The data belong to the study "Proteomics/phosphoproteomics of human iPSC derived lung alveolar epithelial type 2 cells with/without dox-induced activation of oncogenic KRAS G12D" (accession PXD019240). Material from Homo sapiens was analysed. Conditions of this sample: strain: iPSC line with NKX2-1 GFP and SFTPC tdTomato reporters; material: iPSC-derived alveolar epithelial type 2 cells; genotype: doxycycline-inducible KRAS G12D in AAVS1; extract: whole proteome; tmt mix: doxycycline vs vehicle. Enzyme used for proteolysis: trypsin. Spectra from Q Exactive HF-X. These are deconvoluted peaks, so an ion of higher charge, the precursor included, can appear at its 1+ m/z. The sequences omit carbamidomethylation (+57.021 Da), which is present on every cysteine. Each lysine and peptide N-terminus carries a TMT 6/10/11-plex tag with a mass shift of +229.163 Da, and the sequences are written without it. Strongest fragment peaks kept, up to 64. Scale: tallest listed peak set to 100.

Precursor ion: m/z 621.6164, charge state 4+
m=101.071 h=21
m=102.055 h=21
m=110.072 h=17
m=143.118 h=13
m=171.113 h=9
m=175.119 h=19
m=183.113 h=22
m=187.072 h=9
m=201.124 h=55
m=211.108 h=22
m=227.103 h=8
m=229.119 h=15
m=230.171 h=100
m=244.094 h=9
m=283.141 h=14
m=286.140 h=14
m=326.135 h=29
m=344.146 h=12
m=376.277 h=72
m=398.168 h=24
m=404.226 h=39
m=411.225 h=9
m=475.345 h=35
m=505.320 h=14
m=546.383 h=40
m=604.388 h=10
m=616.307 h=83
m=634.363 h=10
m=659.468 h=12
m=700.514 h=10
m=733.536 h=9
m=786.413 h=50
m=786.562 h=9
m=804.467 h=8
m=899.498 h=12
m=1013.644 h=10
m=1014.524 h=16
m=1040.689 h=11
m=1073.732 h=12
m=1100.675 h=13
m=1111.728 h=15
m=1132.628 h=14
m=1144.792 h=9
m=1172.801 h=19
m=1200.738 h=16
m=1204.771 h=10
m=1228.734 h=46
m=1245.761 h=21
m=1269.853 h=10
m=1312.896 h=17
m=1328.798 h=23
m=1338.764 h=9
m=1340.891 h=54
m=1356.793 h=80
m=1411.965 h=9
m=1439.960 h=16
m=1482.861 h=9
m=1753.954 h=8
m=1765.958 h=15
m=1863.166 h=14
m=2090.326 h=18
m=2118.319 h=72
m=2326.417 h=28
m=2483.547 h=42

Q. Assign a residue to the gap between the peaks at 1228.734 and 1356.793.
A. Here the gap is 128.059, a match for glutamine (Q) with its residue mass of 128.059.

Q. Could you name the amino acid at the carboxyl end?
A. Residue: lysine (K).

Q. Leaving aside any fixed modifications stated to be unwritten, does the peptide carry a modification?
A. No, nothing to report.

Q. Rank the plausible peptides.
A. LKPESSQQPGQDALAVK
Conf.: 99%

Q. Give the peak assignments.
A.
* 101.071 = imm(Q)
* 102.055 = imm(E)
* 230.171 = whole tag
* 283.141 = internal QPG
* 376.277 = y1+
* 398.168 = internal PGQD
* 475.345 = y2+
* 546.383 = y3+
* 659.468 = y4+
* 700.514 = b2+
* 1013.644 = b5+
* 1100.675 = b6+
* 1200.738 = a7+
* 1228.734 = b7+
* 1328.798 = a8+
* 1356.793 = b8+
* 1753.954 = b12+

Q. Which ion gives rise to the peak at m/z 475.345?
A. Ion: y2+. m/z: 475.345. Corresponds to the last 2 residues (VK), charge 1+.

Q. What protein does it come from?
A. E3 SUMO-protein ligase ZBED1 (ZBED1, O96006), residues 97 to 113.

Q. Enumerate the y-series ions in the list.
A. y1, y2, y3 and y4.